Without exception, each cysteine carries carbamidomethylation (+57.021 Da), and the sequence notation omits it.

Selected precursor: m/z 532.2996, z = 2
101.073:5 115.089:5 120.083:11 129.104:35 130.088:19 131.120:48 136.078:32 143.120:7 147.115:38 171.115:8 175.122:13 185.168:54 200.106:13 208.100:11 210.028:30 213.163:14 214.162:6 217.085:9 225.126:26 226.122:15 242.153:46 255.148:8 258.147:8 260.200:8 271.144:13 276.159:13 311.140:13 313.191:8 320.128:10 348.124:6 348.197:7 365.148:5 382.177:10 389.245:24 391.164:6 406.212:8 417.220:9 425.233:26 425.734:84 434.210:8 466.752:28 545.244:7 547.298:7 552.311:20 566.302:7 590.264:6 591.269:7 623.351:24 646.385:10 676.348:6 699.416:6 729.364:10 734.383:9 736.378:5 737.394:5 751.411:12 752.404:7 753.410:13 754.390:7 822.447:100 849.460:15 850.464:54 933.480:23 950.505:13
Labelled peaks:
- 101.073: immonium Q
- 129.104: y1-H2O+
- 130.088: y1-NH3+
- 136.078: immonium Y
- 147.115: y1+
- 225.126: b2-NH3+
- 242.153: b2+
- 258.147: y2-H2O+
- 271.144: internal AQA
- 276.159: y2+
- 313.191: b3+
- 348.197: internal AYL
- 389.245: y3+
- 434.210: internal AQAY
- 466.752: y8-H2O++
- 552.311: y4+
- 623.351: y5+
- 734.383: y6-NH3+
- 751.411: y6+
- 822.447: y7+
- 933.480: y8-NH3+
- 950.505: y8+
Proposed sequence: IQAQAYLEK, 99%
Calculated mass: 1062.5710 Da
Precursor mass error: +12.9 ppm
Intensity explained: 46%
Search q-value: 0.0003
Order not shown by the fragments: none

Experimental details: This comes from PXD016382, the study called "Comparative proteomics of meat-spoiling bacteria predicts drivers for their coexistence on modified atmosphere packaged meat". Proteolysis: trypsin. Instrument: Q Exactive HF-X; fragmentation: HCD.